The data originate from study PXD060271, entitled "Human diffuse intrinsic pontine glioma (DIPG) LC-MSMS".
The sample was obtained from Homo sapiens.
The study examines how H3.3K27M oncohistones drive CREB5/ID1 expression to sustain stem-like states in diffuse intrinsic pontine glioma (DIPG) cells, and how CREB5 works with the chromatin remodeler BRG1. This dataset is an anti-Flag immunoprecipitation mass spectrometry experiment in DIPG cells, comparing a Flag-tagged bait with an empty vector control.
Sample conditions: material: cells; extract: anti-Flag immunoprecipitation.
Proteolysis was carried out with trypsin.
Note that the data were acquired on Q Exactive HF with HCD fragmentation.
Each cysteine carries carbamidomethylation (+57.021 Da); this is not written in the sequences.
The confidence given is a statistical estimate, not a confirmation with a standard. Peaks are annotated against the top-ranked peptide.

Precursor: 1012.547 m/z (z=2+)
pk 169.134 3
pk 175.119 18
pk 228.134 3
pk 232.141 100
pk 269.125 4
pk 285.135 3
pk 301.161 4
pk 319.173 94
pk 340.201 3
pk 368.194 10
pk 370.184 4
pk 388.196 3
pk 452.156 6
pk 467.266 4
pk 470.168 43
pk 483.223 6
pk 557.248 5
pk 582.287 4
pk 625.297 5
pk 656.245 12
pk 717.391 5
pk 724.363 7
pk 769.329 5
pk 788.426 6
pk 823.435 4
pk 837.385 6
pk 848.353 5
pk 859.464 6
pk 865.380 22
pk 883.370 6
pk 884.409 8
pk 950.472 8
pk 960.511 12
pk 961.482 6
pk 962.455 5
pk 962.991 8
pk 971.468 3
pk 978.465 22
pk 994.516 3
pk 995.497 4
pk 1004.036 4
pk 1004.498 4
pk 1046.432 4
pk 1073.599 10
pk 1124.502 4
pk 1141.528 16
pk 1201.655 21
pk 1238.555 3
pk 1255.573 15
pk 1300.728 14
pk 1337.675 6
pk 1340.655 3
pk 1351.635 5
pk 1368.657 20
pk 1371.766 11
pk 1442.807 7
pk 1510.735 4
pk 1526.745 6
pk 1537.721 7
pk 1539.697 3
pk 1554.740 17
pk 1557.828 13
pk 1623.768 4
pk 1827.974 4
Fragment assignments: y1 at 175.119 | y7 at 717.391 | y8 at 788.426 | y9 at 859.464 | y10 at 960.511 | y11 at 1073.599 | y12 at 1201.655 | y13 at 1300.728 | y14 at 1371.766 | y15 at 1442.807 | y16 at 1557.828 | y19 at 1827.974 | b4 at 368.194 | b5 at 467.266 | b6 at 582.287 | b8 at 724.363 | b9 at 823.435 | a2 at 169.134 | a4 at 340.201 | parent-NH3^2 at 1004.036 | int. PGN at 269.125 | int. PGNVD at 483.223
Best candidate: VPGNVDAAVQLTAASGTTPVR
Reliability: firm, 99%
Alternative assignments: -
Modified residues: none; Monoisotopic mass: 2023.0698 Da; Bond coverage: 13 of 20; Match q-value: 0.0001; From protein: Sacsin (SACS, Q9NZJ4); Position in protein: 604-624